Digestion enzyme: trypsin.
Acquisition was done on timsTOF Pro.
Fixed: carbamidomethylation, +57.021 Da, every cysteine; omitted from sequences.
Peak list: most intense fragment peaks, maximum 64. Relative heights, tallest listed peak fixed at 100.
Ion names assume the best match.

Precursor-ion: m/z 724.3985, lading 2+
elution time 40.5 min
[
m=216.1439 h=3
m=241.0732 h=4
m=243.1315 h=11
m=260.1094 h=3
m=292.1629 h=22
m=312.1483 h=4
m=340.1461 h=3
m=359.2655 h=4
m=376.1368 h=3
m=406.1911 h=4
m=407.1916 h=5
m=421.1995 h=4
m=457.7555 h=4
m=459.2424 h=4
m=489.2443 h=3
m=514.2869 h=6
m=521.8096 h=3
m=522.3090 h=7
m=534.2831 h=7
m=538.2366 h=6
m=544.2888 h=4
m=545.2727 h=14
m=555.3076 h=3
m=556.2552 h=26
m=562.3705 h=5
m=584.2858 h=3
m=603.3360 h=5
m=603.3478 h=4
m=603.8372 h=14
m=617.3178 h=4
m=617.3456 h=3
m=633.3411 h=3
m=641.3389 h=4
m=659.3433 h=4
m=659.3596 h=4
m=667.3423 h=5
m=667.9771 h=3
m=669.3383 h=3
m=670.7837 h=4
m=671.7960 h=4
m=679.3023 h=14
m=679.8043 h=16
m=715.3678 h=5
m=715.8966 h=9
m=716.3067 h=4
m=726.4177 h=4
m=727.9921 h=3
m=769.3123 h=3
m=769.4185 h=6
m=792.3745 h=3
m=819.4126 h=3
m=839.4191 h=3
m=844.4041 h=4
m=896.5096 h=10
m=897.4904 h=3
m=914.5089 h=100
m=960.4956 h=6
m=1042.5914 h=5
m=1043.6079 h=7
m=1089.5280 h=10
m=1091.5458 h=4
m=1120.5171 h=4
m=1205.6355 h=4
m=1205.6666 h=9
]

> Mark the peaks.
y8+ (914.5089) | internal PTVEE (556.2552) | internal YK (292.1629) | b9++ (545.2727) | b2+ (243.1315) | b9+ (1089.5280) | y8-H2O+ (896.5096) | y10+ (1205.6666) | precursor-NH3++ (715.8966) | b4+ (534.2831) | b8+ (960.4956) | y9+ (1042.5914) | b6-NH3+ (715.3678) | y10++ (603.3478) | y8++ (457.7555) | y3+ (359.2655) | y11-NH3++ (659.3433) | b3+ (406.1911) | y9++ (521.8096) | internal PTVEEI (669.3383) | y8-NH3+ (897.4904) | y5+ (617.3456)

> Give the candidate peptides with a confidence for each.
LEYKPTVEEIVK
Match probability: 99%

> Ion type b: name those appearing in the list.
b2, b3, b4, b8 and b9.

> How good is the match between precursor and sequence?
The calculated value is m/z 724.4058, and the resulting error is -10.0 ppm.

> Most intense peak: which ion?
Peak at m/z 914.5089, assigned y8+: the last 8 residues (PTVEEIVK), charge 1+.

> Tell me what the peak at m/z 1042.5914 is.
mz=1042.5914; ion=y9+; description=the last 9 residues (KPTVEEIVK), charge 1+